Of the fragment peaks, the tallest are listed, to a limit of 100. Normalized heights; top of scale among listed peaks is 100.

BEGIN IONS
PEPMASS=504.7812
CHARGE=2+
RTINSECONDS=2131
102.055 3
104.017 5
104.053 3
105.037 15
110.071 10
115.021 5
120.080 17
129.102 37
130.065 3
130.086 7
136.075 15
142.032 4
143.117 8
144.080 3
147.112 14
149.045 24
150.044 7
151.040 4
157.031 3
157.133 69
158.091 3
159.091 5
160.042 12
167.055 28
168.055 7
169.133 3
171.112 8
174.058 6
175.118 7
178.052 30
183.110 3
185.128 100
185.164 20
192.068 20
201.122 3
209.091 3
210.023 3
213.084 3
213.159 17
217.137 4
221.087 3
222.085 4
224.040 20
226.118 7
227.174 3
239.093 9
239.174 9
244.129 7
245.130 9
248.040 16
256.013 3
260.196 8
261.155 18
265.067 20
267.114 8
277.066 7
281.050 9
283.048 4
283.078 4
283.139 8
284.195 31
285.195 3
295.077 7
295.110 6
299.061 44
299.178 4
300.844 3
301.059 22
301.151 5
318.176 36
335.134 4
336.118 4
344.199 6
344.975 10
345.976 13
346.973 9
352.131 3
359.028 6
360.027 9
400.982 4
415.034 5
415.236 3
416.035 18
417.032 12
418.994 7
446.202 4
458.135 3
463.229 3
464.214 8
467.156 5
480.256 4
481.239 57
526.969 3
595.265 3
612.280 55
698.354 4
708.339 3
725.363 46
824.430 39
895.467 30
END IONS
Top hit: IAVLMYGNK (confidence 99%)
Calculated monoisotopic mass: 1007.5474 Da
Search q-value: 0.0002
Measured neutral mass: 1007.548 Da
Order not shown by the fragments: none
Matched peaks: 104.053 imm(M), 129.102 y1-18, 130.086 y1-17, 136.075 imm(Y), 143.117 internal-AV-28, 147.112 y1, 157.133 a2, 171.112 internal-AV, 185.128 b2, 185.164 internal-VL-28, 213.159 internal-VL, 217.137 internal-LM-28, 244.129 y2-17, 245.130 internal-LM, 261.155 y2, 267.114 internal-MY-28, 284.195 b3, 295.110 internal-MY, 301.151 y3-17, 318.176 y3, 335.134 internal-YGN, 344.199 internal-VLM, 352.131 internal-MYG, 415.236 internal-AVLM, 463.229 y4-18, 464.214 y4-17, 481.239 y4, 612.280 y5, 708.339 y6-17, 725.363 y6, 824.430 y7, 895.467 y8

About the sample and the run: The digesting enzyme was trypsin. Spectrometer: Q Exactive HF.